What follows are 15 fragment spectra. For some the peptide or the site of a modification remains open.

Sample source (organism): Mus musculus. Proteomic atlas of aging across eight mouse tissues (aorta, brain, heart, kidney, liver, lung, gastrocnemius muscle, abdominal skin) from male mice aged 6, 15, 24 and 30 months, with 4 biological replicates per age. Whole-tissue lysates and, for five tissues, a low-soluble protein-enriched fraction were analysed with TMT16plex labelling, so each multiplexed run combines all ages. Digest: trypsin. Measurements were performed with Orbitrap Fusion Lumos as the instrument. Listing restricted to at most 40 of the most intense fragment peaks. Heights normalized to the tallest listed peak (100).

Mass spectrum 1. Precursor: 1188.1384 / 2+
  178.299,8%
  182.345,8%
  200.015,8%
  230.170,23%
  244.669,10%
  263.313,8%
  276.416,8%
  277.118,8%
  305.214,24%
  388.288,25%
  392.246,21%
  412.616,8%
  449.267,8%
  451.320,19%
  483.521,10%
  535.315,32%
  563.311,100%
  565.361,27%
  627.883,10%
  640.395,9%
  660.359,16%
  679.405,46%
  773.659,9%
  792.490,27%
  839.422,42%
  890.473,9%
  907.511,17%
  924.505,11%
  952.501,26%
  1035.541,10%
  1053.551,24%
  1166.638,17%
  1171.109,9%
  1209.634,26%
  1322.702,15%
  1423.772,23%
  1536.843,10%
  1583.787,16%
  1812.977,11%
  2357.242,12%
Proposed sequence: (tmtpro)-SGNP(ox)YITLSSQDINNK(tmtpro)
Estimated confidence: tentative, 60%
Measured neutral mass: 2374.262 Da
Assignments:
  178.299,8% <?>
  182.345,8% <?>
  200.015,8% <?>
  230.170,23% <?>
  244.669,10% <?>
  263.313,8% <?>
  276.416,8% <?>
  277.118,8% <internal P(ox)Y>
  305.214,24% <cleaved tag>
  388.288,25% <?>
  392.246,21% <b1>
  412.616,8% <?>
  449.267,8% <b2>
  451.320,19% <y1>
  483.521,10% <?>
  535.315,32% <a3>
  563.311,100% <b3>
  565.361,27% <y2>
  627.883,10% <?>
  640.395,9% <?>
  660.359,16% <?>
  679.405,46% <y3>
  773.659,9% <?>
  792.490,27% <y4>
  839.422,42% <b5>
  890.473,9% <?>
  907.511,17% <y5>
  924.505,11% <a6>
  952.501,26% <b6>
  1035.541,10% <b7-H2O>
  1053.551,24% <b7>
  1166.638,17% <b8>
  1171.109,9% <?>
  1209.634,26% <y8>
  1322.702,15% <?>
  1423.772,23% <y10>
  1536.843,10% <y11>
  1583.787,16% <b12>
  1812.977,11% <y13>
  2357.242,12% <?>

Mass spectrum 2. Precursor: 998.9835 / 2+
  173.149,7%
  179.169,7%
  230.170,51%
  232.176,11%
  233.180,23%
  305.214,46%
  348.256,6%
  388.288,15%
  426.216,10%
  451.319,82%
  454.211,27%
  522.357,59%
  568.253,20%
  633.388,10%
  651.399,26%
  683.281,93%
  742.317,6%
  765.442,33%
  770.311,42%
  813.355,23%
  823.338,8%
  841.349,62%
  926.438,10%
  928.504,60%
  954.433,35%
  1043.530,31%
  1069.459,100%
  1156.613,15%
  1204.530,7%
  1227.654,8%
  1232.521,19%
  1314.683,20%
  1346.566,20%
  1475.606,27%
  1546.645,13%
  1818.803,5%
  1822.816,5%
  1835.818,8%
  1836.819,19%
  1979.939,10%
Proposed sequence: [+304.2071]-C[+45.9877]NDSALDYNEAK[+304.2071]
Estimated confidence: good, 90%
Measured neutral mass: 1995.952 Da
Assignments:
  173.149,7% <?>
  179.169,7% <?>
  230.170,51% <?>
  232.176,11% <?>
  233.180,23% <?>
  305.214,46% <cleaved tag>
  348.256,6% <?>
  388.288,15% <?>
  426.216,10% <a1>
  451.319,82% <y1>
  454.211,27% <b1>
  522.357,59% <y2>
  568.253,20% <b2>
  633.388,10% <y3-H2O>
  651.399,26% <y3>
  683.281,93% <b3>
  742.317,6% <a4>
  765.442,33% <y4>
  770.311,42% <b4>
  813.355,23% <a5>
  823.338,8% <b5-H2O>
  841.349,62% <b5>
  926.438,10% <a6>
  928.504,60% <y5>
  954.433,35% <b6>
  1043.530,31% <y6>
  1069.459,100% <b7>
  1156.613,15% <y7>
  1204.530,7% <a8>
  1227.654,8% <y8>
  1232.521,19% <b8>
  1314.683,20% <y9>
  1346.566,20% <b9>
  1475.606,27% <b10>
  1546.645,13% <b11>
  1818.803,5% <?>
  1822.816,5% <?>
  1835.818,8% <?>
  1836.819,19% <?>
  1979.939,10% <?>

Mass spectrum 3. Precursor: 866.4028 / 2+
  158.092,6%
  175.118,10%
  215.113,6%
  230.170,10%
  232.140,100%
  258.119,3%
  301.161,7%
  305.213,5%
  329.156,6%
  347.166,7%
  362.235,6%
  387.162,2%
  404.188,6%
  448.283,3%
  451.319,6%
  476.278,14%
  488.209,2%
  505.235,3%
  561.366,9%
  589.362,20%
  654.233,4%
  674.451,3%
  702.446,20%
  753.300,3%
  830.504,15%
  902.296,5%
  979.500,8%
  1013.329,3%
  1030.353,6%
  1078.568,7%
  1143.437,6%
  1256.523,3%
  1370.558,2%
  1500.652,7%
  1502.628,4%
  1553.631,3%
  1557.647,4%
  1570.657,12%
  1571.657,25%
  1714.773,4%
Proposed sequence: [+304.2071]-GNLLQC[+45.9877]VC[+45.9877]TGN[+0.9840]GR
Estimated confidence: good, 90%
Organism: Mus musculus | Measured neutral mass: 1730.791 Da
Assignments:
  158.092,6% <y1-NH3>
  175.118,10% <y1>
  215.113,6% <y2-NH3>
  230.170,10% <?>
  232.140,100% <y2>
  258.119,3% <?>
  301.161,7% <?>
  305.213,5% <cleaved tag>
  329.156,6% <y3-H2O>
  347.166,7% <y3>
  362.235,6% <b1>
  387.162,2% <y4-NH3>
  404.188,6% <y4>
  448.283,3% <a2>
  451.319,6% <?>
  476.278,14% <b2>
  488.209,2% <y5-NH3>
  505.235,3% <y5>
  561.366,9% <a3>
  589.362,20% <b3>
  654.233,4% <y6>
  674.451,3% <a4>
  702.446,20% <b4>
  753.300,3% <y7>
  830.504,15% <b5>
  902.296,5% <y8>
  979.500,8% <b6>
  1013.329,3% <y9-NH3>
  1030.353,6% <y9>
  1078.568,7% <b7>
  1143.437,6% <y10>
  1256.523,3% <y11>
  1370.558,2% <y12>
  1500.652,7% <b11>
  1502.628,4% <?>
  1553.631,3% <?>
  1557.647,4% <?>
  1570.657,12% <?>
  1571.657,25% <?>
  1714.773,4% <?>

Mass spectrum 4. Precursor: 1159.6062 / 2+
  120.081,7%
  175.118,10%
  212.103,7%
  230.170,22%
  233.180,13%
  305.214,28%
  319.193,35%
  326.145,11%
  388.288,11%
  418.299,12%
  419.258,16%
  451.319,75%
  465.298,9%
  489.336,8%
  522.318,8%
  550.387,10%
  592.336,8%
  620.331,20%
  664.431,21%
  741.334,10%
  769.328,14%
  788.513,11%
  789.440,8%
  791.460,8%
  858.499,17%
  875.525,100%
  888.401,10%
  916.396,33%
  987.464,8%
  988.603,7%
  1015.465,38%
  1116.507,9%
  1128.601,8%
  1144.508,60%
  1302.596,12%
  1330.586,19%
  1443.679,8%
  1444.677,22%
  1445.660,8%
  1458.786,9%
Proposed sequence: [+304.2071]-NSNC[+45.9877]FVEWIPNNVK[+304.2071]
Estimated confidence: good, 90%
Organism: Mus musculus | Measured neutral mass: 2317.198 Da
Assignments:
  120.081,7% <F immonium>
  175.118,10% <?>
  212.103,7% <internal PN>
  230.170,22% <?>
  233.180,13% <?>
  305.214,28% <cleaved tag>
  319.193,35% <?>
  326.145,11% <internal PNN>
  388.288,11% <?>
  418.299,12% <?>
  419.258,16% <b1>
  451.319,75% <y1>
  465.298,9% <?>
  489.336,8% <?>
  522.318,8% <?>
  550.387,10% <y2>
  592.336,8% <a3>
  620.331,20% <b3>
  664.431,21% <y3>
  741.334,10% <a4>
  769.328,14% <b4>
  788.513,11% <?>
  789.440,8% <?>
  791.460,8% <?>
  858.499,17% <y5-NH3>
  875.525,100% <y5>
  888.401,10% <a5>
  916.396,33% <b5>
  987.464,8% <a6>
  988.603,7% <y6>
  1015.465,38% <b6>
  1116.507,9% <a7>
  1128.601,8% <?>
  1144.508,60% <b7>
  1302.596,12% <a8>
  1330.586,19% <b8>
  1443.679,8% <b9>
  1444.677,22% <?>
  1445.660,8% <?>
  1458.786,9% <?>

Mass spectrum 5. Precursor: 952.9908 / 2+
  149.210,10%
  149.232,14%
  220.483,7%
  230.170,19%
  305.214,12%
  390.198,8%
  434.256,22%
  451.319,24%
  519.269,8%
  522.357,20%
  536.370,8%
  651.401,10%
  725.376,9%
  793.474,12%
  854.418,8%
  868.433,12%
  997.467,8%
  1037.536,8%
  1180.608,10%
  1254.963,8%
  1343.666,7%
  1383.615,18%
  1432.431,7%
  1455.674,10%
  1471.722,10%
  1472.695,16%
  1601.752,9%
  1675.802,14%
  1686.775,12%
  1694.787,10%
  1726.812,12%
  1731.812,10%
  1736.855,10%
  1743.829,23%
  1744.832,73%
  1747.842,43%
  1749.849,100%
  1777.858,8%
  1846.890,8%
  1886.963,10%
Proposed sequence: (tmtpro)-EQYE(me)EEQEAK(tmtpro)
Estimated confidence: good, 85%
Measured neutral mass: 1903.967 Da | Order not shown by the fragments: E6-Q7
Assignments:
  149.210,10% <?>
  149.232,14% <?>
  220.483,7% <?>
  230.170,19% <?>
  305.214,12% <cleaved tag>
  390.198,8% <?>
  434.256,22% <b1>
  451.319,24% <y1>
  519.269,8% <y6²⁺>
  522.357,20% <y2>
  536.370,8% <?>
  651.401,10% <y3>
  725.376,9% <b3>
  793.474,12% <?>
  854.418,8% <?>
  868.433,12% <b4>
  997.467,8% <b5>
  1037.536,8% <y6>
  1180.608,10% <y7>
  1254.963,8% <?>
  1343.666,7% <y8>
  1383.615,18% <b8>
  1432.431,7% <?>
  1455.674,10% <?>
  1471.722,10% <y9>
  1472.695,16% <?>
  1601.752,9% <?>
  1675.802,14% <?>
  1686.775,12% <?>
  1694.787,10% <?>
  1726.812,12% <?>
  1731.812,10% <?>
  1736.855,10% <?>
  1743.829,23% <?>
  1744.832,73% <?>
  1747.842,43% <?>
  1749.849,100% <?>
  1777.858,8% <?>
  1846.890,8% <?>
  1886.963,10% <?>

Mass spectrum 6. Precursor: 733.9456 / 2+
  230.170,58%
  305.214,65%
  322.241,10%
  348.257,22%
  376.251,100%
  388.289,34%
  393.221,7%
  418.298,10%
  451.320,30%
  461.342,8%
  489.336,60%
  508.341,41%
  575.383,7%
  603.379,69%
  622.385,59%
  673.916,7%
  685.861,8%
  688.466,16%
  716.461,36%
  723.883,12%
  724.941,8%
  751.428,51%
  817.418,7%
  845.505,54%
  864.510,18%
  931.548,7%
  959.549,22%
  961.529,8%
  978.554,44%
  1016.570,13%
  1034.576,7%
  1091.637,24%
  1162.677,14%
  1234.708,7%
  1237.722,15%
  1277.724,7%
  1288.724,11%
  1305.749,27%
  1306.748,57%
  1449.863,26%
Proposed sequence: (tmtpro)-AINIENGK(tmtpro)
Estimated confidence: firm, 99%
Organism: Mus musculus | Measured neutral mass: 1465.877 Da | Order not shown by the fragments: none
Assignments:
  230.170,58% <?>
  305.214,65% <cleaved tag>
  322.241,10% <?>
  348.257,22% <a1>
  376.251,100% <b1>
  388.289,34% <?>
  393.221,7% <?>
  418.298,10% <?>
  451.320,30% <y1>
  461.342,8% <a2>
  489.336,60% <b2>
  508.341,41% <y2>
  575.383,7% <a3>
  603.379,69% <b3>
  622.385,59% <y3>
  673.916,7% <?>
  685.861,8% <?>
  688.466,16% <a4>
  716.461,36% <b4>
  723.883,12% <?>
  724.941,8% <prec-H2O²⁺>
  751.428,51% <y4>
  817.418,7% <?>
  845.505,54% <b5>
  864.510,18% <y5>
  931.548,7% <a6>
  959.549,22% <b6>
  961.529,8% <y6-NH3>
  978.554,44% <y6>
  1016.570,13% <b7>
  1034.576,7% <?>
  1091.637,24% <y7>
  1162.677,14% <?>
  1234.708,7% <?>
  1237.722,15% <?>
  1277.724,7% <?>
  1288.724,11% <?>
  1305.749,27% <?>
  1306.748,57% <?>
  1449.863,26% <?>

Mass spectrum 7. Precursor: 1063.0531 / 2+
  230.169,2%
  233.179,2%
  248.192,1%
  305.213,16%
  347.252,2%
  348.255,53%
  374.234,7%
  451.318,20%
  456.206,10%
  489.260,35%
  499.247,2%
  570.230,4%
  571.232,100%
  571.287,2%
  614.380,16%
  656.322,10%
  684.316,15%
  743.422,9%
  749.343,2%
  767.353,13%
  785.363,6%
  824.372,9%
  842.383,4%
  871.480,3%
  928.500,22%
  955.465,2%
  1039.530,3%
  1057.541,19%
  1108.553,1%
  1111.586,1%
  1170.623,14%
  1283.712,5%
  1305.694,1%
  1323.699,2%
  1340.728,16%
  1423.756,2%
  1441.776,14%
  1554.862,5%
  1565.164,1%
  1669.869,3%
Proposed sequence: [+304.2071]-C[+47.9847]DITGLIEGQEYK[+304.2071]
Estimated confidence: tentative, 40%
Measured neutral mass: 2124.092 Da
Assignments:
  230.169,2% <?>
  233.179,2% <?>
  248.192,1% <?>
  305.213,16% <cleaved tag>
  347.252,2% <?>
  348.255,53% <?>
  374.234,7% <?>
  451.318,20% <y1>
  456.206,10% <b1>
  489.260,35% <?>
  499.247,2% <?>
  570.230,4% <?>
  571.232,100% <b2>
  571.287,2% <?>
  614.380,16% <y2>
  656.322,10% <a3>
  684.316,15% <b3>
  743.422,9% <y3>
  749.343,2% <?>
  767.353,13% <b4-H2O>
  785.363,6% <b4>
  824.372,9% <b5-H2O>
  842.383,4% <b5>
  871.480,3% <y4>
  928.500,22% <y5>
  955.465,2% <b6>
  1039.530,3% <y6-H2O>
  1057.541,19% <y6>
  1108.553,1% <?>
  1111.586,1% <?>
  1170.623,14% <y7>
  1283.712,5% <y8>
  1305.694,1% <?>
  1323.699,2% <y9-NH3>
  1340.728,16% <y9>
  1423.756,2% <y10-H2O>
  1441.776,14% <y10>
  1554.862,5% <y11>
  1565.164,1% <?>
  1669.869,3% <?>

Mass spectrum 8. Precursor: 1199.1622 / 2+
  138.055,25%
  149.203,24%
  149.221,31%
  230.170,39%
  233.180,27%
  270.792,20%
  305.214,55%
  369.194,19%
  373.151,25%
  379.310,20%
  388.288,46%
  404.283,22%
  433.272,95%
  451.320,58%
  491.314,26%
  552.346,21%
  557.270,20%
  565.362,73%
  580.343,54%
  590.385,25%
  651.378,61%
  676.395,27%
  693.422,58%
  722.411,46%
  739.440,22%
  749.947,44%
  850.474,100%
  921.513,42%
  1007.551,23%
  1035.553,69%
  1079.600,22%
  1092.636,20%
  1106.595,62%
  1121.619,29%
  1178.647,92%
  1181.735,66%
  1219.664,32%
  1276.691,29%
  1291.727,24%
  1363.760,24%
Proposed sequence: (tmtpro)-QFAAQANAIGPW(diox)IQNK(tmtpro)
Estimated confidence: good, 85%
Organism: Mus musculus | Measured neutral mass: 2396.310 Da | Order not shown by the fragments: P11-I13
Assignments:
  138.055,25% <?>
  149.203,24% <?>
  149.221,31% <?>
  230.170,39% <?>
  233.180,27% <?>
  270.792,20% <?>
  305.214,55% <cleaved tag>
  369.194,19% <?>
  373.151,25% <internal GPW(diox)>
  379.310,20% <?>
  388.288,46% <?>
  404.283,22% <?>
  433.272,95% <b1>
  451.320,58% <y1>
  491.314,26% <?>
  552.346,21% <a2>
  557.270,20% <internal PW(diox)IQ>
  565.362,73% <y2>
  580.343,54% <b2>
  590.385,25% <?>
  651.378,61% <b3>
  676.395,27% <y3-NH3>
  693.422,58% <y3>
  722.411,46% <b4>
  739.440,22% <?>
  749.947,44% <?>
  850.474,100% <b5>
  921.513,42% <b6>
  1007.551,23% <y5-NH3>
  1035.553,69% <b7>
  1079.600,22% <?>
  1092.636,20% <?>
  1106.595,62% <b8>
  1121.619,29% <y6>
  1178.647,92% <y7>
  1181.735,66% <?>
  1219.664,32% <b9>
  1276.691,29% <b10>
  1291.727,24% <y8>
  1363.760,24% <?>

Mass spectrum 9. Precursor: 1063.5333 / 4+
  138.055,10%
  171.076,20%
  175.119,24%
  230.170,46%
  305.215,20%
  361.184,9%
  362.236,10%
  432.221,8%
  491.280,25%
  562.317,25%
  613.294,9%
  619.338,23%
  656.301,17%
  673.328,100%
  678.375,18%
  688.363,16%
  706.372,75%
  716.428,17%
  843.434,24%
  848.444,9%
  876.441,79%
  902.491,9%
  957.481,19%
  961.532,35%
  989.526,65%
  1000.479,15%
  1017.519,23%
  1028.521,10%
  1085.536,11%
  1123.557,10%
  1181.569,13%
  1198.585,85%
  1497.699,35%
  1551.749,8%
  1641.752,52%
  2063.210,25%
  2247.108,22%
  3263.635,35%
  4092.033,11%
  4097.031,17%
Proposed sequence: (tmtpro)-GEAGSP(ox)GIP(ox)GP(ox)K(tmtpro)GEDGK(tmtpro)DGSP(ox)GEP(ox)GANGLP(ox)GAAGER
Estimated confidence: fair, 75%
Measured neutral mass: 4250.104 Da
Assignments:
  138.055,10% <?>
  171.076,20% <internal P(ox)G>
  175.119,24% <y1>
  230.170,46% <?>
  305.215,20% <cleaved tag>
  361.184,9% <y3>
  362.236,10% <b1>
  432.221,8% <y4>
  491.280,25% <b2>
  562.317,25% <b3>
  613.294,9% <?>
  619.338,23% <b4>
  656.301,17% <y7-NH3>
  673.328,100% <y7>
  678.375,18% <a5>
  688.363,16% <b5-H2O>
  706.372,75% <b5>
  716.428,17% <internal P(ox)GP(ox)K(tmtpro)>
  843.434,24% <y9>
  848.444,9% <a7>
  876.441,79% <b7>
  902.491,9% <internal P(ox)GP(ox)K(tmtpro)GE>
  957.481,19% <y10>
  961.532,35% <a8>
  989.526,65% <b8>
  1000.479,15% <?>
  1017.519,23% <?>
  1028.521,10% <y11>
  1085.536,11% <y12>
  1123.557,10% <y21²⁺>
  1181.569,13% <y13-NH3>
  1198.585,85% <y13>
  1497.699,35% <y16>
  1551.749,8% <?>
  1641.752,52% <y18>
  2063.210,25% <?>
  2247.108,22% <?>
  3263.635,35% <?>
  4092.033,11% <?>
  4097.031,17% <?>

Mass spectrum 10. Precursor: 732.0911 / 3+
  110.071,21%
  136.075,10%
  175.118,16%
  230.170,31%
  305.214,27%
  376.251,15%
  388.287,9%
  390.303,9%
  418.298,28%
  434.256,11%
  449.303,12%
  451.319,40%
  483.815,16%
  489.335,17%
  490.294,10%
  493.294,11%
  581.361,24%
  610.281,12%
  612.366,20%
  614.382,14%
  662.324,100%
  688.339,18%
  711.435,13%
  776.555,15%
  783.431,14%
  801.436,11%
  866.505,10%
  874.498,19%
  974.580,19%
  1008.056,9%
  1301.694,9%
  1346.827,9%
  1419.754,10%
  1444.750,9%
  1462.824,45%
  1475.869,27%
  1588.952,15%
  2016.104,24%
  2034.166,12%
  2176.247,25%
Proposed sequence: (tmtpro)-EGN(deam)LEK(tmtpro)RYSGK(tmtpro)
Estimated confidence: tentative, 50%
Measured neutral mass: 2193.251 Da
Assignments:
  110.071,21% <?>
  136.075,10% <Y immonium>
  175.118,16% <?>
  230.170,31% <?>
  305.214,27% <cleaved tag>
  376.251,15% <?>
  388.287,9% <?>
  390.303,9% <?>
  418.298,28% <?>
  434.256,11% <b1>
  449.303,12% <?>
  451.319,40% <y1>
  483.815,16% <?>
  489.335,17% <?>
  490.294,10% <?>
  493.294,11% <?>
  581.361,24% <?>
  610.281,12% <?>
  612.366,20% <?>
  614.382,14% <?>
  662.324,100% <?>
  688.339,18% <?>
  711.435,13% <?>
  776.555,15% <?>
  783.431,14% <?>
  801.436,11% <?>
  866.505,10% <?>
  874.498,19% <?>
  974.580,19% <?>
  1008.056,9% <?>
  1301.694,9% <?>
  1346.827,9% <y6>
  1419.754,10% <?>
  1444.750,9% <?>
  1462.824,45% <?>
  1475.869,27% <y7>
  1588.952,15% <y8>
  2016.104,24% <?>
  2034.166,12% <?>
  2176.247,25% <?>

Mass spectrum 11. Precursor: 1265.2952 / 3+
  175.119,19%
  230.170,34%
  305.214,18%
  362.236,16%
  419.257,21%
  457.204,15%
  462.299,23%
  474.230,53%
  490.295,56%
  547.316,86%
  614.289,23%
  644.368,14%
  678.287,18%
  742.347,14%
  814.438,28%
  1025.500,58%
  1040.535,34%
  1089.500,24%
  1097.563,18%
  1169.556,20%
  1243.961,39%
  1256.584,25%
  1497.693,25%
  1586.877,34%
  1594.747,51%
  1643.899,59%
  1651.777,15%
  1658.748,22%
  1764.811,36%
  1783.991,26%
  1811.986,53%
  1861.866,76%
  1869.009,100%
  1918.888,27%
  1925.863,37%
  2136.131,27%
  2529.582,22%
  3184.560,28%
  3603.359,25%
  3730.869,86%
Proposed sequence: (tmtpro)-GGAGPP(ox)GPEGGK(tmtpro)GPAGPP(ox)GPP(ox)GASGSP(ox)GLQGM(ox)P(ox)GER
Estimated confidence: speculative, 35%
Measured neutral mass: 3792.864 Da
Assignments:
  175.119,19% <y1>
  230.170,34% <?>
  305.214,18% <cleaved tag>
  362.236,16% <b1>
  419.257,21% <b2>
  457.204,15% <y4-NH3>
  462.299,23% <a3>
  474.230,53% <y4>
  490.295,56% <b3>
  547.316,86% <b4>
  614.289,23% <y6-CH4SO>
  644.368,14% <b5>
  678.287,18% <y6>
  742.347,14% <y7-CH4SO>
  814.438,28% <b7>
  1025.500,58% <y10-CH4SO>
  1040.535,34% <b9>
  1089.500,24% <y10>
  1097.563,18% <b10>
  1169.556,20% <y12-CH4SO>
  1243.961,39% <prec-CH4SO³⁺>
  1256.584,25% <y13-CH4SO>
  1497.693,25% <y16-CH4SO>
  1586.877,34% <b12>
  1594.747,51% <y17-CH4SO>
  1643.899,59% <b13>
  1651.777,15% <?>
  1658.748,22% <y17>
  1764.811,36% <y19-CH4SO>
  1783.991,26% <a15>
  1811.986,53% <b15>
  1861.866,76% <y20-CH4SO>
  1869.009,100% <b16>
  1918.888,27% <y21-CH4SO>
  1925.863,37% <y20>
  2136.131,27% <b19>
  2529.582,22% <?>
  3184.560,28% <?>
  3603.359,25% <?>
  3730.869,86% <?>

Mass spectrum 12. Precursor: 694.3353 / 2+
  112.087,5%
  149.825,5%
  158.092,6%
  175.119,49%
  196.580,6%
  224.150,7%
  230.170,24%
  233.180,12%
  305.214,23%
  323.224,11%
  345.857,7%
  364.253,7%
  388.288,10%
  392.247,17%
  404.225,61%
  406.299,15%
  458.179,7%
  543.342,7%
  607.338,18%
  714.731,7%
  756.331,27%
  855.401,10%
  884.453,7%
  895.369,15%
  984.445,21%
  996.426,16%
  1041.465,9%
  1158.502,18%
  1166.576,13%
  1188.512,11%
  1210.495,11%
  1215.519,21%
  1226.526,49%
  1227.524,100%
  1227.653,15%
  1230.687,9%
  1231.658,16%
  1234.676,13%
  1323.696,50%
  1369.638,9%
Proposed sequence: [+304.2071]-STNC[+45.9877]VEGTAR
Estimated confidence: good, 90%
Measured neutral mass: 1386.656 Da
Assignments:
  112.087,5% <R-NH3 immonium>
  149.825,5% <?>
  158.092,6% <y1-NH3>
  175.119,49% <y1>
  196.580,6% <?>
  224.150,7% <?>
  230.170,24% <?>
  233.180,12% <?>
  305.214,23% <cleaved tag>
  323.224,11% <?>
  345.857,7% <?>
  364.253,7% <a1>
  388.288,10% <?>
  392.247,17% <b1>
  404.225,61% <y4>
  406.299,15% <?>
  458.179,7% <?>
  543.342,7% <?>
  607.338,18% <b3>
  714.731,7% <?>
  756.331,27% <b4>
  855.401,10% <b5>
  884.453,7% <?>
  895.369,15% <y8>
  984.445,21% <b6>
  996.426,16% <y9>
  1041.465,9% <b7>
  1158.502,18% <?>
  1166.576,13% <?>
  1188.512,11% <?>
  1210.495,11% <?>
  1215.519,21% <?>
  1226.526,49% <?>
  1227.524,100% <?>
  1227.653,15% <?>
  1230.687,9% <?>
  1231.658,16% <?>
  1234.676,13% <?>
  1323.696,50% <?>
  1369.638,9% <?>

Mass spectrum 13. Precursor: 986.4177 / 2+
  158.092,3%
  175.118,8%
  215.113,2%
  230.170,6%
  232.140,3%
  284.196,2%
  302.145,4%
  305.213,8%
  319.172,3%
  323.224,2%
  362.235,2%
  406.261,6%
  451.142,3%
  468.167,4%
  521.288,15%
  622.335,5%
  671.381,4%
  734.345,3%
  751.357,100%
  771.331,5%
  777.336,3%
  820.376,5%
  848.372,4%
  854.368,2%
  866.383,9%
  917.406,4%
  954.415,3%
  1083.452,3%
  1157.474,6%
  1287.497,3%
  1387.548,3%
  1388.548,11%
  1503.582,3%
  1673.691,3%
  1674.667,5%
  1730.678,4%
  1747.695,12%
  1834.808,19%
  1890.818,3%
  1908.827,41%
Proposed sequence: [+304.2071]-TDTC[+45.9877]M[+15.9949]STN[+0.9840]GLLC[+45.9877]SGR
Estimated confidence: good, 90%
Measured neutral mass: 1970.821 Da
Assignments:
  158.092,3% <y1-NH3>
  175.118,8% <y1>
  215.113,2% <y2-NH3>
  230.170,6% <?>
  232.140,3% <y2>
  284.196,2% <internal GLL>
  302.145,4% <y3-NH3>
  305.213,8% <cleaved tag>
  319.172,3% <y3>
  323.224,2% <?>
  362.235,2% <?>
  406.261,6% <b1>
  451.142,3% <y4-NH3>
  468.167,4% <y4>
  521.288,15% <b2>
  622.335,5% <b3>
  671.381,4% <?>
  734.345,3% <?>
  751.357,100% <y7>
  771.331,5% <b4>
  777.336,3% <?>
  820.376,5% <?>
  848.372,4% <y8-H2O>
  854.368,2% <b5-CH4SO>
  866.383,9% <y8>
  917.406,4% <?>
  954.415,3% <prec-CH4SO²⁺>
  1083.452,3% <?>
  1157.474,6% <b8-CH4SO>
  1287.497,3% <?>
  1387.548,3% <y13-CH4SO>
  1388.548,11% <?>
  1503.582,3% <?>
  1673.691,3% <?>
  1674.667,5% <?>
  1730.678,4% <?>
  1747.695,12% <?>
  1834.808,19% <?>
  1890.818,3% <?>
  1908.827,41% <?>

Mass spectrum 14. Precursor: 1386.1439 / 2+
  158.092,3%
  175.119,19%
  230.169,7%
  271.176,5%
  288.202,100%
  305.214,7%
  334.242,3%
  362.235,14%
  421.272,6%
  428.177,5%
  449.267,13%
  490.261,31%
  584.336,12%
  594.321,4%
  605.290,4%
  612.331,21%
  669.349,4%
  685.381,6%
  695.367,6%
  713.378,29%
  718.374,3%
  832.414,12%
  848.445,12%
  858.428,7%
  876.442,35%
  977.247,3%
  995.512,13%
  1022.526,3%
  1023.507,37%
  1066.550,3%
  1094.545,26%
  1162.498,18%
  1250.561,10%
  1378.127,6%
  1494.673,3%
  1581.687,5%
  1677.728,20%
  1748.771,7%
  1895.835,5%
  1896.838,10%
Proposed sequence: (tmtpro)-GSYTYFAPSNEAW(diox)ENLDSDIR
Estimated confidence: good, 85%
Organism: Mus musculus | Measured neutral mass: 2770.273 Da | Order not shown by the fragments: P8-E11, A12-E14, S18-D19
Assignments:
  158.092,3% <y1-NH3>
  175.119,19% <y1>
  230.169,7% <?>
  271.176,5% <y2-NH3>
  288.202,100% <y2>
  305.214,7% <cleaved tag>
  334.242,3% <a1>
  362.235,14% <b1>
  421.272,6% <a2>
  428.177,5% <internal YTY>
  449.267,13% <b2>
  490.261,31% <y4>
  584.336,12% <a3>
  594.321,4% <b3-H2O>
  605.290,4% <y5>
  612.331,21% <b3>
  669.349,4% <?>
  685.381,6% <a4>
  695.367,6% <b4-H2O>
  713.378,29% <b4>
  718.374,3% <y6>
  832.414,12% <y7>
  848.445,12% <a5>
  858.428,7% <b5-H2O>
  876.442,35% <b5>
  977.247,3% <?>
  995.512,13% <a6>
  1022.526,3% <?>
  1023.507,37% <b6>
  1066.550,3% <a7>
  1094.545,26% <b7>
  1162.498,18% <y9-NH3>
  1250.561,10% <y10>
  1378.127,6% <?>
  1494.673,3% <?>
  1581.687,5% <?>
  1677.728,20% <y14>
  1748.771,7% <y15>
  1895.835,5% <y16>
  1896.838,10% <y16 M+1>

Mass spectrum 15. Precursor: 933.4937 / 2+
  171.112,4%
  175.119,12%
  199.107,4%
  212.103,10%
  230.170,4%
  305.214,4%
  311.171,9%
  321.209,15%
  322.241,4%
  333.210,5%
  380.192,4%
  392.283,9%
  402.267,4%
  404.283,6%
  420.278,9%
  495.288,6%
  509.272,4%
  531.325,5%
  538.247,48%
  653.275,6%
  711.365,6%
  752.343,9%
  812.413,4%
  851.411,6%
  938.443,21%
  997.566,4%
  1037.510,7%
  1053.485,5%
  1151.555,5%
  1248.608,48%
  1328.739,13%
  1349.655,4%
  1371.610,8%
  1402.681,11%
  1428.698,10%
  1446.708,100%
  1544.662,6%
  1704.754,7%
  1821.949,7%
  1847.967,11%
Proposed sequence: none found
Measured neutral mass: 1864.973 Da